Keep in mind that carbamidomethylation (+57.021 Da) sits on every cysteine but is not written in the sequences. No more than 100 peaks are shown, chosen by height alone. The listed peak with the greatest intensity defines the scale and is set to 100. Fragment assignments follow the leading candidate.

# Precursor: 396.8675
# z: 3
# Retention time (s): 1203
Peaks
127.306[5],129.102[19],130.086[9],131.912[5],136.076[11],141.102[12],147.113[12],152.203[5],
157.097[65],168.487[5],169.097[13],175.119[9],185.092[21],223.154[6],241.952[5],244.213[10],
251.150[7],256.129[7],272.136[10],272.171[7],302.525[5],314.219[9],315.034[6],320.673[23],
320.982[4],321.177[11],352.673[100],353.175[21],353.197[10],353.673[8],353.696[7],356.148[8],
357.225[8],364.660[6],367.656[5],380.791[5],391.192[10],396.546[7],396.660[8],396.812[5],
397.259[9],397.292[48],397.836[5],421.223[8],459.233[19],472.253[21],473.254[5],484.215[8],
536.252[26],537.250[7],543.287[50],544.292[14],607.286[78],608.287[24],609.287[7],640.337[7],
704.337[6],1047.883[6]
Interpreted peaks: y1 (175.119); y2 (272.171); y5++ (353.197); y7++ (459.233); b2 (272.136); b4 (484.215); p-NH3+++ (391.192); immonium Y (136.076); y5++ M+1 (353.696)
Peptide candidates:
  RDPDNYRPR (prob. 90%)
Chemical formula: C49H77N19O16
Theoretical neutral mass: 1187.5796 Da
Probable co-eluting peptide: SPADM(ox)VR/2 at m/z 396.19, with b2 (185.092); b3 (256.129); y3 (421.223); y4 (536.252); y5 (607.286); y6 (704.337)

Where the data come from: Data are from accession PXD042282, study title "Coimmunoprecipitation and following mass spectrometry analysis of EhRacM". Source organism: Entamoeba histolytica HM-1:IMSS. Protein digestion was performed with trypsin. Spectra were acquired on Orbitrap Fusion Lumos.